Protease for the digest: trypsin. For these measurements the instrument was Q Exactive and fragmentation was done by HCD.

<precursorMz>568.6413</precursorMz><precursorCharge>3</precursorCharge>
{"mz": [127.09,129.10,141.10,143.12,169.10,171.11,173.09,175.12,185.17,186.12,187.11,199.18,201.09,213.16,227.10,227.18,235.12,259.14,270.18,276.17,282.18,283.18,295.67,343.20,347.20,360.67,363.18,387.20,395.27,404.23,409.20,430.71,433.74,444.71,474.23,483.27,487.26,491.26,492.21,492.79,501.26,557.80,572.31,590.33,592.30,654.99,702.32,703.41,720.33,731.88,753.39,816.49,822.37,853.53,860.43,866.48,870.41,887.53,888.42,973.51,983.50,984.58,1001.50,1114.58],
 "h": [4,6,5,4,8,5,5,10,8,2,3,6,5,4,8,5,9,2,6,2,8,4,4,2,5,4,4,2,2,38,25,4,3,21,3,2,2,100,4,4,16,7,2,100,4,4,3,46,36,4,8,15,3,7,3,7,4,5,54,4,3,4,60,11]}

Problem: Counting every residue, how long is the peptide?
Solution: It has 16 residues.

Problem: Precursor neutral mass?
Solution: Taking the proton mass 1.00728 off the m/z and then multiplying by 3 gives 1702.902 Da.

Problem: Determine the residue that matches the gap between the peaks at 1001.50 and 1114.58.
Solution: Here the gap is 113.08, a match for leucine or isoleucine (L/I) with its residue mass of 113.08.

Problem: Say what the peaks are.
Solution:
* 141.10 = PA-CO internal
* 169.10 = PA internal
* 173.09 = AT internal
* 175.12 = y1
* 185.17 = IV-CO internal
* 187.11 = VS internal
* 199.18 = LI-CO internal
* 213.16 = IV internal
* 227.10 = EP internal
* 227.18 = LI internal
* 235.12 = b2
* 259.14 = y2-NH3
* 276.17 = y2
* 282.18 = PAL internal
* 295.67 = y6²⁺
* 343.20 = y7-H2O²⁺
* 347.20 = y3
* 360.67 = b6²⁺
* 363.18 = b3
* 387.20 = y4-NH3
* 395.27 = PALI internal
* 404.23 = y4
* 409.20 = b7²⁺
* 444.71 = b8²⁺
* 474.23 = y5-NH3
* 491.26 = y5
* 492.79 = y10²⁺
* 501.26 = b9²⁺
* 557.80 = b10²⁺
* 572.31 = y6-H2O
* 590.33 = y6
* 702.32 = b6-H2O
* 703.41 = y7
* 720.33 = b6
* 816.49 = y8
* 860.43 = a8
* 870.41 = b8-H2O
* 887.53 = y9
* 888.42 = b8
* 973.51 = a9
* 983.50 = b9-H2O
* 984.58 = y10
* 1001.50 = b9
* 1114.58 = b10

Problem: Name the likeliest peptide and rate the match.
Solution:
- PHQEVEPALIVSGATR, probability 99%

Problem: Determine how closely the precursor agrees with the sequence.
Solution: With a calculated m/z of 568.6407, the error comes to +1.1 ppm.

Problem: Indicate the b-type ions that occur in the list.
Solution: b2, b3, b6, b7, b8, b9 and b10.